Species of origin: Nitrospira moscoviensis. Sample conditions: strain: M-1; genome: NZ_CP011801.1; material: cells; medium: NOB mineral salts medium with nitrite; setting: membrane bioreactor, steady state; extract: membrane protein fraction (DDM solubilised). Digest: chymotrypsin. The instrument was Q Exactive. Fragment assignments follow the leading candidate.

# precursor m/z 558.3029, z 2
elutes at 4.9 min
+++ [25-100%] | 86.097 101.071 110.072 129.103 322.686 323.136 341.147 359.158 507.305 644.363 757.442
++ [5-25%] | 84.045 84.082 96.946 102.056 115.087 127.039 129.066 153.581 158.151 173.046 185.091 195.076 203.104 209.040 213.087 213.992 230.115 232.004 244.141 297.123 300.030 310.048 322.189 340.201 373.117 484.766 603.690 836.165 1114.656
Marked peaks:
322.189	y2+ +RF
507.305	y4+ +GK
644.363	y5+ +H
322.686	y5++
757.442	y6+ +I
359.158	b3+ +ETQ
213.087	b2-H2O+
341.147	b3-H2O+
102.056	a1+
203.104	a2+
230.115	int. TQ
84.045	imm E-H2O
84.082	imm K-NH3
86.097	imm L/I
101.071	imm Q
110.072	imm H
Shortlist:
1) ETQIHGKRF, 99%
PTMs: none
Molecular formula: C49H78N16O14
Mass error: +2.6 ppm
Explained intensity: 62%
Bond coverage: 4 of 8
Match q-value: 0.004